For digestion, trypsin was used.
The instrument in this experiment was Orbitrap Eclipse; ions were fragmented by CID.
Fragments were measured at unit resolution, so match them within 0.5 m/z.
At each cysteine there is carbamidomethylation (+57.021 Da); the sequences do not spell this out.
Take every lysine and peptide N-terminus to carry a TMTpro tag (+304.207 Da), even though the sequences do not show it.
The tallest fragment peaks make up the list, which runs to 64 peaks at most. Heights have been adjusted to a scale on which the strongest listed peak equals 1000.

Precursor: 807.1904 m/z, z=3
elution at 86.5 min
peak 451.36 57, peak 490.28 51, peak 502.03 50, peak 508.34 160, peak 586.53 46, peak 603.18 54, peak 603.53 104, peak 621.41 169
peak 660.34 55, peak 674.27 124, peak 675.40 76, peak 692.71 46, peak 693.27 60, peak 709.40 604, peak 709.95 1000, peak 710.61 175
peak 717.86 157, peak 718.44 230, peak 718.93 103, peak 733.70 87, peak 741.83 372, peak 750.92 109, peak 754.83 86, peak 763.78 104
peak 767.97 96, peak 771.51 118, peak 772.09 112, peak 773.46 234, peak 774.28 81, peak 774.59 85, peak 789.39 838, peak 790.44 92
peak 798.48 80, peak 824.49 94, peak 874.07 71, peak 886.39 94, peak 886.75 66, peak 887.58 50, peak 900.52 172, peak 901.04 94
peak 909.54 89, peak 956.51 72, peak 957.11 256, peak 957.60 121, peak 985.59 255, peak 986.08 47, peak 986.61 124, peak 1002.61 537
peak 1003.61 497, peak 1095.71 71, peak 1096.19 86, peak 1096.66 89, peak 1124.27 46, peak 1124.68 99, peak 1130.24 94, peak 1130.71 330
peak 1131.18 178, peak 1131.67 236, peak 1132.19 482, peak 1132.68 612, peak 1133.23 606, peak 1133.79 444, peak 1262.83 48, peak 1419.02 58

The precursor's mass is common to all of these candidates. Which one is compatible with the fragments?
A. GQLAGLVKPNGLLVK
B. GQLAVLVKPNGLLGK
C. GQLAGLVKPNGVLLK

B
Number of matched b and y ions: 7 for A, 19 for B and 7 for C.

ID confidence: secure
Ions assigned:
y1+	451.36
y2+	508.34
y3+	621.41
y7+	1002.61
y7++	502.03
y8++	718.44
y9++	767.97
y10++	824.49
y11++	874.07
y12++	909.54
b4+	674.27
b5+	773.46
b6+	886.75
b7+	985.59
b8++	709.95
b12++ or y12-NH3++	900.52
b13++ or y13-NH3++	957.11
b5+ isotope	774.28